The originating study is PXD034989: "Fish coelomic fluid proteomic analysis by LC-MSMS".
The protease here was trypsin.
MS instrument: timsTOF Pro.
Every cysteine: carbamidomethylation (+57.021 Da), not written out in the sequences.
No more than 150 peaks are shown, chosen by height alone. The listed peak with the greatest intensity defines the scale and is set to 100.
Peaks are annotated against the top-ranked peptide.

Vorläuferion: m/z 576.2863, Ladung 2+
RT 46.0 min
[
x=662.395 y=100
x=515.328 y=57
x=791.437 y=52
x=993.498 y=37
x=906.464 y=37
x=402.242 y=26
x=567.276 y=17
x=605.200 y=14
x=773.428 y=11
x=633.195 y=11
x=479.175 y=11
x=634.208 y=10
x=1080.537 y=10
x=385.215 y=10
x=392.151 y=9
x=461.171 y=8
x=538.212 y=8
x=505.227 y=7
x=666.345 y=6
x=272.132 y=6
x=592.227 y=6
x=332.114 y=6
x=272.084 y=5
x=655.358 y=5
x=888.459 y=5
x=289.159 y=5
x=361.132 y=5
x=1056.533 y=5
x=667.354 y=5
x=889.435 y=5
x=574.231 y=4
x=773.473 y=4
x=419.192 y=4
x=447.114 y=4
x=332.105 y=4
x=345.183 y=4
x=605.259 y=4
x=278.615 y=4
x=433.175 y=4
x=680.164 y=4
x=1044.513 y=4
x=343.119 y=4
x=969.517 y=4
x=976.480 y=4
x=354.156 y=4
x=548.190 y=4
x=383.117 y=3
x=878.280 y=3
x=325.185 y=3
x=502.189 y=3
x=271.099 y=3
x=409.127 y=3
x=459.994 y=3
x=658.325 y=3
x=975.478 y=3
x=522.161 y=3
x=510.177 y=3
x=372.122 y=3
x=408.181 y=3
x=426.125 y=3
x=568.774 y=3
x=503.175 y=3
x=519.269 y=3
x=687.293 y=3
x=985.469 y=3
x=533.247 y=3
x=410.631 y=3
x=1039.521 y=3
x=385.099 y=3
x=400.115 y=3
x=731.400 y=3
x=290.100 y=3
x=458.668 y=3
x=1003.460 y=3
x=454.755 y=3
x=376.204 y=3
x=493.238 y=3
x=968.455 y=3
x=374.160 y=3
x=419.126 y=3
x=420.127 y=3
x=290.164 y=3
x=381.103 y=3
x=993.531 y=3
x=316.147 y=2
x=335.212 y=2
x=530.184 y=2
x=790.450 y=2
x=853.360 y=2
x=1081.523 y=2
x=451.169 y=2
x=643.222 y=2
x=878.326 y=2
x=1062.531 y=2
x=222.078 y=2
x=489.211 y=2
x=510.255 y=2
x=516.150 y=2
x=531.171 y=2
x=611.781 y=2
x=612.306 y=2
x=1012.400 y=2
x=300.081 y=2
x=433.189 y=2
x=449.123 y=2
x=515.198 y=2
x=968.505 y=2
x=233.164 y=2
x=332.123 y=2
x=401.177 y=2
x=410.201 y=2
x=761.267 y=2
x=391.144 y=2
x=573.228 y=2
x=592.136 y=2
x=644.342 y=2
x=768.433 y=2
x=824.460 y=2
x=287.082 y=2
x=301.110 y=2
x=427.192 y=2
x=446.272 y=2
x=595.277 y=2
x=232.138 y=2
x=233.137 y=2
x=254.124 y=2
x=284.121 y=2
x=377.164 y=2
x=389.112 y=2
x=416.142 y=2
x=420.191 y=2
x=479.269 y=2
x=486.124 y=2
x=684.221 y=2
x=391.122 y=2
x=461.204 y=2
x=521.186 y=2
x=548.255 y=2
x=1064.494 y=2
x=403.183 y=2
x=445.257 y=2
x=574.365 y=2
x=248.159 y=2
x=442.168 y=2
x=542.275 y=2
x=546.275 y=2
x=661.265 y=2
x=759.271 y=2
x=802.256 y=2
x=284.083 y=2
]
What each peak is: 232.138: y2 +GR; 289.159: y3 +G; 402.242: y4 +L; 515.328: y5 +L; 662.395: y6 +F; 791.437: y7 +E; 906.464: y8 +D; 993.498: y9 +S; 1080.537: y10 +S; 361.132: b4; 272.132: y3-NH3; 385.215: y4-NH3; 773.428: y7-H2O; 888.459: y8-H2O; 889.435: y8-NH3; 975.478: y9-H2O; 976.480: y9-NH3; 1062.531: y10-H2O; 343.119: b4-H2O; 567.276: p-H2O++; 272.084: internal SSD-H2O; 290.100: internal SSD; 332.105: internal SDE; 479.175: internal SDEF; 505.227: internal DEFL
Potential peptides:
- ASSDEFLLGGR | high
Molecular formula: C49H78N14O18 | Monoisotopic mass: 1150.5619 Da | Precursor error: -3.3 ppm | Share of listed intensity explained: 52% | Residues the ladder does not order: G10-R11